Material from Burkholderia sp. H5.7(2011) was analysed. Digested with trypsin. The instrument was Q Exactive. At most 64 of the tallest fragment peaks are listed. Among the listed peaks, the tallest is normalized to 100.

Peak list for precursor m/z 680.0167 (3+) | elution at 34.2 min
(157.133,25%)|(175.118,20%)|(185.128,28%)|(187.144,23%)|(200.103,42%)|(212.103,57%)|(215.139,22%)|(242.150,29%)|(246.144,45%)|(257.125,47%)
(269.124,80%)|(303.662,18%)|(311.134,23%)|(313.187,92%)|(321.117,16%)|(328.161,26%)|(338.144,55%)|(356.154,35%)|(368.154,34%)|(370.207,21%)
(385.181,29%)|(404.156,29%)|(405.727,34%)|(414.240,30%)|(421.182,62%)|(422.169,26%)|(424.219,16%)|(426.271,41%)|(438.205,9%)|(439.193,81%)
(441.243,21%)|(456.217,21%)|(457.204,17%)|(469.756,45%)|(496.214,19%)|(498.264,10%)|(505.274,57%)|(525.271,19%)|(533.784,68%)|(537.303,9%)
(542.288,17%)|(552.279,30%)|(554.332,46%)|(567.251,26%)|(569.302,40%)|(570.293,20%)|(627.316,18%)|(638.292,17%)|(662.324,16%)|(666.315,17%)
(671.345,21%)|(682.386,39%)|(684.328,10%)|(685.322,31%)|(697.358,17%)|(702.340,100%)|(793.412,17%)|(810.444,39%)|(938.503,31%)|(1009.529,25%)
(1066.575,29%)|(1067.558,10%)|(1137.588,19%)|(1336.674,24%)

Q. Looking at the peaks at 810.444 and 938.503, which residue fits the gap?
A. A gap of 128.059 fits glutamine (Q), residue mass 128.059.

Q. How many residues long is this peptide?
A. 21 amino acid residues.

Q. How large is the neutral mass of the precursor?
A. 2037.028 Da = 3 × (m/z − 1.00728).

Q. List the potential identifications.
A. {"LAQLQQQQAGAAGAPNGSTLN": 0.99}

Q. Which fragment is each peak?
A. [(702.340, "y7"), (313.187, "b3"), (269.124, "internal PNG"), (257.125, "internal QAG"), (554.332, "b5"), (246.144, "y2"), (200.103, "internal AGA"), (426.271, "b4"), (810.444, "b7"), (682.386, "b6"), (356.154, "internal PNGS"), (938.503, "b8"), (385.181, "internal QQQ"), (185.128, "b2"), (328.161, "internal QQA"), (157.133, "a2"), (456.217, "internal QQQA"), (441.243, "internal AQLQ"), (370.207, "internal QLQ"), (457.204, "internal PNGST"), (793.412, "b7-NH3"), (684.328, "y7-H2O"), (498.264, "internal QLQQ"), (537.303, "b5-NH3")]

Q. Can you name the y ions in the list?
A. y2 and y7.

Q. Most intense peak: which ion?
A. m/z 702.340 represents y7, namely the last 7 residues (PNGSTLN), charge 1+.